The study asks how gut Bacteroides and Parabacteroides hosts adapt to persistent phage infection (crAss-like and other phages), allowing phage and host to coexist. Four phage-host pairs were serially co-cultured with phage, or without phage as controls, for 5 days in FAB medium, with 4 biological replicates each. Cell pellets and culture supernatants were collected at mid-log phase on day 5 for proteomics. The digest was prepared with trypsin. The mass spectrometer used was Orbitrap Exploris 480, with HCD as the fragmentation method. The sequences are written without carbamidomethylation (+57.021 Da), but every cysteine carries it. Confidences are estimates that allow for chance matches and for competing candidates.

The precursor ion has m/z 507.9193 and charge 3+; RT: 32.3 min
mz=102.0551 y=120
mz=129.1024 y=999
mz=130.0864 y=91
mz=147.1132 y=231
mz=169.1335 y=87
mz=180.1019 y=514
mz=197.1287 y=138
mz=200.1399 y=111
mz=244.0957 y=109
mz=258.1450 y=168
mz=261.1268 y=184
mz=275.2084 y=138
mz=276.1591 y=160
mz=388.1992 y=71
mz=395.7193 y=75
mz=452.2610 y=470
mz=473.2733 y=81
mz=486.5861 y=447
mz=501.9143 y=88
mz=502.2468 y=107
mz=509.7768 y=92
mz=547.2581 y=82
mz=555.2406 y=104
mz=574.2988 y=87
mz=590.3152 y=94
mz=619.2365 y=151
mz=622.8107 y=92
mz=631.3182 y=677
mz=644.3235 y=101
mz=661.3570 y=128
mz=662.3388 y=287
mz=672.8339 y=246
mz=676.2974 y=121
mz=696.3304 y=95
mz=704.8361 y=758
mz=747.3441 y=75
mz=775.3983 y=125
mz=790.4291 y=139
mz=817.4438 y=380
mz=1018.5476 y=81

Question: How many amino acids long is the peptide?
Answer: A total of 12 residues.

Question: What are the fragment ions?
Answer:
- 147.1132: y1
- 276.1591: y2
- 662.3388: y5
- 790.4291: y6
- 395.7193: y6(2+)
- 452.2610: y7(2+)
- 1018.5476: y8
- 509.7768: y8(2+)
- 574.2988: y9(2+)
- 631.3182: y10(2+)
- 704.8361: y11(2+)
- 261.1268: b2
- 619.2365: b5
- 129.1024: y1-H2O
- 130.0864: y1-NH3
- 258.1450: y2-H2O
- 644.3235: y5-H2O
- 622.8107: y10-NH3(2+)
- 672.8339: y11-CH4SO(2+)
- 696.3304: y11-NH3(2+)
- 197.1287: b2-CH4SO
- 555.2406: b5-CH4SO
- 486.5861: precursor-CH4SO(3+)
- 501.9143: precursor-H2O(3+)
- 502.2468: precursor-NH3(3+)
- 102.0551: imm E

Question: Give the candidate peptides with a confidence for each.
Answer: LM[Oxidation]NEDIKEKEEK (confidence 99%)

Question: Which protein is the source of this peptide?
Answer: Energy-dependent translational throttle protein EttA (ettA, A0A6N2RKV7, Bacteroides intestinalis), residues 308 to 319.

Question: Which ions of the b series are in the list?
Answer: b2 and b5.

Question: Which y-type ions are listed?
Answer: y1, y2, y5, y6, y7, y8, y9, y10 and y11.